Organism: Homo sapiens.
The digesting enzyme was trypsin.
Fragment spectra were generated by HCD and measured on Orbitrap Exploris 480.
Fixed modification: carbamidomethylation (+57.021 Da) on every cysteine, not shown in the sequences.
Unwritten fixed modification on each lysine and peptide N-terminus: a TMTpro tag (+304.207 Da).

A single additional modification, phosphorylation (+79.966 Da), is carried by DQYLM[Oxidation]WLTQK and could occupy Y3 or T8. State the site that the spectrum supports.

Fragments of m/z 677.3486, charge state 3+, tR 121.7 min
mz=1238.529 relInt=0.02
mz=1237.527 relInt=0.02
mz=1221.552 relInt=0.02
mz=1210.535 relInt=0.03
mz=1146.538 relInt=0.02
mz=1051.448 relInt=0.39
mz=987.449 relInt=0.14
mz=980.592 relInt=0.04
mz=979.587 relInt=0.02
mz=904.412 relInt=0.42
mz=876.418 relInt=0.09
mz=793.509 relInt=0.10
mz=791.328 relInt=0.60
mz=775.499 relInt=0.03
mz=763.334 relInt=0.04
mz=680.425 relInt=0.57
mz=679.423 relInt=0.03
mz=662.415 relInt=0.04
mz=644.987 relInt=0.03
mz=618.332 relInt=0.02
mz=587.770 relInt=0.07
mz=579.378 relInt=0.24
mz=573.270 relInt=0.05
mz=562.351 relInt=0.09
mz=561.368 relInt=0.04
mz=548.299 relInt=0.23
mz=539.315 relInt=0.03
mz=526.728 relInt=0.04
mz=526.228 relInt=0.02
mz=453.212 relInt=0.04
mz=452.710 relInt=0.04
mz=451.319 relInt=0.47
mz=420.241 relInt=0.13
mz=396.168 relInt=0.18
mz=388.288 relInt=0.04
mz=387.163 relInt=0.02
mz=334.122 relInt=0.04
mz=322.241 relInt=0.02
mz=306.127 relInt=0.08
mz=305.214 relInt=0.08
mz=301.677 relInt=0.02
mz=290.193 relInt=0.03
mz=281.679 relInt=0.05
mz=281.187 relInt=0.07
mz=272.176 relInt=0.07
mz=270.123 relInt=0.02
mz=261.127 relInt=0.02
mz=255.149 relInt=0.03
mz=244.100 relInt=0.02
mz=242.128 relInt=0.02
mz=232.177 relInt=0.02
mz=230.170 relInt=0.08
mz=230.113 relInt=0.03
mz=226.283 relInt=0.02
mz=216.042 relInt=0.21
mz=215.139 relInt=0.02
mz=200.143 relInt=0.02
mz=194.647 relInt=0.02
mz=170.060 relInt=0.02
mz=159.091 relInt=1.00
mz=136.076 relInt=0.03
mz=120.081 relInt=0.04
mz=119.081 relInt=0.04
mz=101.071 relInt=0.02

Y3 accounts for y3 at 680.425, b3 at 791.328 and b4 at 904.412, which T8 cannot do. The modification is located at Y3, i.e. DQY[Phospho]LM[Oxidation]WLTQK.

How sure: very strong
Assignments: 159.091 is imm(W); 791.328 is b3; 680.425 is y3; 451.319 is y1; 904.412 is b4; 1051.448 is b5; 579.378 is y2; 548.299 is b2; 216.042 is imm(Y(ph)); 987.449 is b5-CH4SO; 420.241 is b1; 793.509 is y4; 562.351 is y2-NH3; 876.418 is a4; 305.214 is tag ion; 306.127 is M[Oxidation]W-CO internal; 281.679 is y2-NH3 2+; 763.334 is a3; 561.368 is y2-H2O; 334.122 is M[Oxidation]W internal; 662.415 is y3-H2O; 230.113 is TQ internal; 136.076 is imm(Y); 775.499 is y4-H2O; 290.193 is y2 2+; 261.127 is LM[Oxidation] internal; 1238.529 is b6 M+1; 101.071 is imm(Q); 1237.527 is b6; 979.587 is y5; 215.139 is LT internal